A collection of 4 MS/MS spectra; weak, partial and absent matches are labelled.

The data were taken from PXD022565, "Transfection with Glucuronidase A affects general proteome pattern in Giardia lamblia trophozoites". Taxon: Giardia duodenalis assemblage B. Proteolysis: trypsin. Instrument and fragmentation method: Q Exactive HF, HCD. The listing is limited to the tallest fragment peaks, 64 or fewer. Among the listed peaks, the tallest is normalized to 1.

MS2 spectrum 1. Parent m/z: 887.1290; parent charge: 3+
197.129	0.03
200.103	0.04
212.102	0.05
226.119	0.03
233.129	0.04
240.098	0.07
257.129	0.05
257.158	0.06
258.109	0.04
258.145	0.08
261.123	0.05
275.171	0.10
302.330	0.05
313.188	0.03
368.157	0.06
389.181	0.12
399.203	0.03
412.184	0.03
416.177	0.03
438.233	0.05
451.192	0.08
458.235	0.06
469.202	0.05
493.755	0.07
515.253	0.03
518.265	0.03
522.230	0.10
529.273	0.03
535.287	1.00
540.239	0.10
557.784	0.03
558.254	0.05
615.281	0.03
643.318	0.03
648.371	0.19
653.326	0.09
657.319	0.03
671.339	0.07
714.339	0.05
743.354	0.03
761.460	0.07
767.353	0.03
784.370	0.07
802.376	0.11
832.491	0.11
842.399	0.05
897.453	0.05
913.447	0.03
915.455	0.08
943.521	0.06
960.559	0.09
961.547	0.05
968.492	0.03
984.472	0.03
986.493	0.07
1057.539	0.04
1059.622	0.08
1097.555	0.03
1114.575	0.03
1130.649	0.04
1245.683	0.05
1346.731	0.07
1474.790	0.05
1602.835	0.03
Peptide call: EQQTALMLAAGAGATDAVQALLPYQK
Probability: 0.99
Molecular formula: C116H191N31O38S
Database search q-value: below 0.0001
Protein: Axoneme-associated protein GASP-180 (QR46_2107, A0A132NUY5)
Position in protein: 97-122
Residues whose order the peaks leave open: E1-Q2, Q3-A5, G13-A14, Q25-K26
Identified fragments: 200.103 is int QA, 233.129 is int PY-CO, 240.098 is b2-H2O, 258.109 is b2, 258.145 is y2-NH3, 261.123 is int PY, 275.171 is y2, 313.188 is int QAL, 368.157 is b3-H2O, 389.181 is int PYQ, 438.233 is y3, 469.202 is b4-H2O, 518.265 is y4-NH3, 535.287 is y4, 540.239 is b5-H2O, 558.254 is b5, 648.371 is y5, 653.326 is b6-H2O, 671.339 is b6, 761.460 is y6, 784.370 is b7-H2O, 802.376 is b7, 832.491 is y7, 897.453 is b8-H2O, 915.455 is b8, 943.521 is y8-NH3, 960.559 is y8, 968.492 is b9-H2O, 986.493 is b9, 1057.539 is b10, 1059.622 is y9, 1114.575 is b11, 1130.649 is y10, 1245.683 is y11, 1346.731 is y12, 1474.790 is y14, 1602.835 is y16

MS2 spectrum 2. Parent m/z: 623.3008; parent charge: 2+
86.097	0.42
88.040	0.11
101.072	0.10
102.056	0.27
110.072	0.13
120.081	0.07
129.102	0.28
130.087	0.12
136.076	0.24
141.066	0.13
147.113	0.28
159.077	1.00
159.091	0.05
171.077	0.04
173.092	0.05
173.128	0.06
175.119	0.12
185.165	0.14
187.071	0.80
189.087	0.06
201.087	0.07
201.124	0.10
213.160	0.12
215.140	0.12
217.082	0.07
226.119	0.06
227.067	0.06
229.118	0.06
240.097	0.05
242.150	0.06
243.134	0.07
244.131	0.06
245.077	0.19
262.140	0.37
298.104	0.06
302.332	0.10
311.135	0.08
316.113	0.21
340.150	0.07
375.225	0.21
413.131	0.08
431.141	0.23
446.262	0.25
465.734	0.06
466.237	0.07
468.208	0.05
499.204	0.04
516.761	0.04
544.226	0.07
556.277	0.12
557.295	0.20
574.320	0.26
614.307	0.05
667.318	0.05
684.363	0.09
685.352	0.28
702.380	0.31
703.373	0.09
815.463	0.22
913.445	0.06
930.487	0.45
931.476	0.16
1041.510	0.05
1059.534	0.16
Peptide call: DAEDIQQALDK
Probability: 0.50
Also possible: DAEDLQQALDK (prob. 0.50)
Identified fragments (first sequence): 86.097 is immonium L/I, 88.040 is a1, 101.072 is immonium Q, 102.056 is immonium E, 129.102 is y1-H2O, 130.087 is y1-NH3, 147.113 is y1, 159.077 is a2, 173.092 is int AE-CO, 187.071 is b2, 201.087 is int AE, 201.124 is int DI-CO, 217.082 is int ED-CO, 227.067 is int ED-H2O, 229.118 is int DI, 242.150 is int IQ, 244.131 is y2-H2O, 245.077 is int ED, 262.140 is y2, 298.104 is b3-H2O, 316.113 is b3, 375.225 is y3, 413.131 is b4-H2O, 431.141 is b4, 446.262 is y4, 544.226 is b5, 557.295 is y5-NH3, 574.320 is y5, 684.363 is y6-H2O, 685.352 is y6-NH3, 702.380 is y6, 815.463 is y7, 930.487 is y8, 1059.534 is y9

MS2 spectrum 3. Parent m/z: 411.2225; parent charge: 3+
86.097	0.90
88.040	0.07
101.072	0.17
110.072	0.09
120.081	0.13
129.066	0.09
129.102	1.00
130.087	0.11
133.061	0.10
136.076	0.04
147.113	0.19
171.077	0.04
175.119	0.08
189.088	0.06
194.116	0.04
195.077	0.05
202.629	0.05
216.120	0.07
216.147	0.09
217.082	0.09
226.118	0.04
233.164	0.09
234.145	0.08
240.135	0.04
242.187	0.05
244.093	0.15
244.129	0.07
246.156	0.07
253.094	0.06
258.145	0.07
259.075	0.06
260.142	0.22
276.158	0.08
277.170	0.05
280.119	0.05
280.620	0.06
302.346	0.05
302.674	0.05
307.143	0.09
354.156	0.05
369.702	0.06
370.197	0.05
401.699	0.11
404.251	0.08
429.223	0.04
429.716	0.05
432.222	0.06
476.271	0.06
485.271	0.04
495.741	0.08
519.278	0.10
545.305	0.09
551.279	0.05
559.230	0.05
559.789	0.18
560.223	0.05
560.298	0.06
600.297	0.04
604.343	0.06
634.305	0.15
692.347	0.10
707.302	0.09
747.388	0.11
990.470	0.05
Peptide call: LKDQLDDKEK
Probability: 0.99
Molecular formula: C52H90N14O20
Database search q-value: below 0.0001
Protein: Axoneme-associated protein GASP-180 (QR46_2107, A0A132NUY5)
Position in protein: 925-934
Residues whose order the peaks leave open: D3-Q4
Identified fragments: 86.097 is immonium L/I, 88.040 is immonium D, 101.072 is immonium Q, 129.102 is y1-H2O, 130.087 is y1-NH3, 147.113 is y1, 194.116 is y3-NH3++, 202.629 is y3++, 242.187 is b2, 258.145 is y2-H2O, 260.142 is y4++, 276.158 is y2, 404.251 is y3, 429.223 is y7-H2O++, 429.716 is y7-NH3++, 485.271 is b4, 495.741 is y8++, 519.278 is y4, 551.279 is y9-NH3++, 559.789 is y9++, 634.305 is y5, 747.388 is y6, 990.470 is y8

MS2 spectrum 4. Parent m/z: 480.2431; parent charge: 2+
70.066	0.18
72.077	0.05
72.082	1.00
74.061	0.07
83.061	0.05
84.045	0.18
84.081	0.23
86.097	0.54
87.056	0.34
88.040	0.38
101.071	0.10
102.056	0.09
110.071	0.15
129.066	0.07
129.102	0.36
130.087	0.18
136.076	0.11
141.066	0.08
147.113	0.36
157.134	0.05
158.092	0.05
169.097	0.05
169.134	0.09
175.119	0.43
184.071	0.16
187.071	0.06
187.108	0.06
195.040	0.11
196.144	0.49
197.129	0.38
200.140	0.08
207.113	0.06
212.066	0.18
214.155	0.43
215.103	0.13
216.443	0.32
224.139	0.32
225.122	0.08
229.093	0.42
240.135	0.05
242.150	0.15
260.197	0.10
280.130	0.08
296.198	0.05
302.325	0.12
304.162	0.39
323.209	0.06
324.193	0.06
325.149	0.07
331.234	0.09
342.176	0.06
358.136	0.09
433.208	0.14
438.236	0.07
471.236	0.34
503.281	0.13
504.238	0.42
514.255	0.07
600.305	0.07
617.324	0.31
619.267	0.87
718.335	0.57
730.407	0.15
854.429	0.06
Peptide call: QLVDAEER
Probability: 0.99
Molecular formula: C39H66N12O16
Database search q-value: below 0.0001
Protein: Axoneme-associated protein GASP-180 (QR46_2107, A0A132NUY5)
Position in protein: 486-493
Residues whose order the peaks leave open: Q1-L2
Identified fragments: 72.082 is immonium V, 84.045 is immonium E-H2O, 86.097 is immonium L/I, 88.040 is immonium D, 101.071 is a1, 102.056 is immonium E, 158.092 is y1-NH3, 175.119 is y1, 187.071 is int DA, 187.108 is int VD-CO, 214.155 is a2, 215.103 is int VD, 224.139 is b2-H2O, 225.122 is b2-NH3, 242.150 is b2, 304.162 is y2, 323.209 is b3-H2O, 324.193 is b3-NH3, 433.208 is y3, 438.236 is b4-H2O, 471.236 is precursor-H2O++, 504.238 is y4, 619.267 is y5, 718.335 is y6
Probable second peptide in the scan: NNINGDALK (2+, m/z 479.75): 147.113 is y1, 229.093 is b2, 260.197 is y2, 331.234 is y3, 342.176 is b3, 503.281 is y5, 617.324 is y6, 730.407 is y7